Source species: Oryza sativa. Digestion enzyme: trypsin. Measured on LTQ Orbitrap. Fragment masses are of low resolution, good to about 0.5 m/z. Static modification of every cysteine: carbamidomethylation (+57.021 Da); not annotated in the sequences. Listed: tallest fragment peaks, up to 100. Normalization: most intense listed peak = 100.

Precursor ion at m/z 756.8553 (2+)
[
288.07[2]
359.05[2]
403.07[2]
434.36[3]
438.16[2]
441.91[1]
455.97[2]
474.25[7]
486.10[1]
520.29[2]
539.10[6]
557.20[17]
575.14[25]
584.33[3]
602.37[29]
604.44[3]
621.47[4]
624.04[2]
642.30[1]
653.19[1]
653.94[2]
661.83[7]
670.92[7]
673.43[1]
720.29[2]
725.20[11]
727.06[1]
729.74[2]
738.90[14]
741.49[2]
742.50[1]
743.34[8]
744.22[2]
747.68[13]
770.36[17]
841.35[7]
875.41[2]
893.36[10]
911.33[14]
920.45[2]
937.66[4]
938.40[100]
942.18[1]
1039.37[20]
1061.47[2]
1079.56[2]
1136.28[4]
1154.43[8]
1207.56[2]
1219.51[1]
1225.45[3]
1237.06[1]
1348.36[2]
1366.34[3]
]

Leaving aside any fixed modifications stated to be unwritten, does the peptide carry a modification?
Negative.

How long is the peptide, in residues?
Peptide length = 16 residues.

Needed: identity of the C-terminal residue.
That is lysine (K).

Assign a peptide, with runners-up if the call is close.
TADADTPAPAPAGTEK, 0.99

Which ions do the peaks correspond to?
{"434.36": "y4", "602.37": "y6", "770.36": "y8", "841.35": "y9", "938.40": "y10", "1039.37": "y11", "1154.43": "y12", "1225.45": "y13", "670.92": "y14++", "288.07": "b3", "474.25": "b5", "575.14": "b6", "743.34": "b8", "911.33": "b10", "1079.56": "b12", "1366.34": "b15", "584.33": "y6-H2O", "920.45": "y10-H2O", "604.44": "y13-H2O++", "661.83": "y14-H2O++", "455.97": "b5-H2O", "557.20": "b6-H2O", "725.20": "b8-H2O", "893.36": "b10-H2O", "747.68": "precursor-H2O++", "744.22": "b8 M+1"}

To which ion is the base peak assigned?
That peak, m/z 938.40, is y10: the last 10 residues (PAPAPAGTEK), charge 1+.

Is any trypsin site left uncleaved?
It has none.

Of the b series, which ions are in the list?
b3, b5, b6, b8, b10, b12 and b15.

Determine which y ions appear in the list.
y4, y6, y8, y9, y10, y11, y12, y13 and y14.